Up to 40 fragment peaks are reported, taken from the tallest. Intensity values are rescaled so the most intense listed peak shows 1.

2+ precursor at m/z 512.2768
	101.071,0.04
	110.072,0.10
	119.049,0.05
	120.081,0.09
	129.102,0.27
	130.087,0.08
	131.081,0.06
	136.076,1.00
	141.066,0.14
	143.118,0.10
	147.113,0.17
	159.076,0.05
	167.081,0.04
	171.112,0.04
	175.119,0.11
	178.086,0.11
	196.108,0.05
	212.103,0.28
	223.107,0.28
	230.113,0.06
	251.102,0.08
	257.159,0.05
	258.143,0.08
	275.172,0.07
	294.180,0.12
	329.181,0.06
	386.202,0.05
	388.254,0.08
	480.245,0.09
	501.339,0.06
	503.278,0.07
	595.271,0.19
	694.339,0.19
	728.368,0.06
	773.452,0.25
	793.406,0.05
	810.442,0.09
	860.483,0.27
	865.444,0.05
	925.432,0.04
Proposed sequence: YSGSQLLQK (confidence 99%)
Elemental formula: C45H74N12O15; Calculated mass: 1022.5397 Da; Precursor mass error: -0.6 ppm; Backbone bonds with an ion: 6 of 8; Protein: Voltage-dependent calcium channel subunit alpha-2/delta-3 (Cacna2d3, Q9Z1L5); Position in protein: 60-68; Organism: Mus musculus; Order not shown by the fragments: G3-Q5
Identified fragments:
136.076 → immonium Y
223.107 → a2
860.483 → y8
129.102 → y1-18
773.452 → y7
147.113 → y1
251.102 → b2
130.087 → y1-17
388.254 → y3
258.143 → y2-17
275.172 → y2
501.339 → y4
329.181 → SQL internal
386.202 → GSQL internal
257.159 → y2-18
101.071 → immonium Q

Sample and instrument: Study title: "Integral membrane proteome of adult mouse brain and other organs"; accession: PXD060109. In terms of species, the sample is from Mus musculus. Recorded for this sample: genotype: wild type; material: forebrain; extract: integral membrane fraction (carbonate-extracted); time: adult. The protease here was trypsin.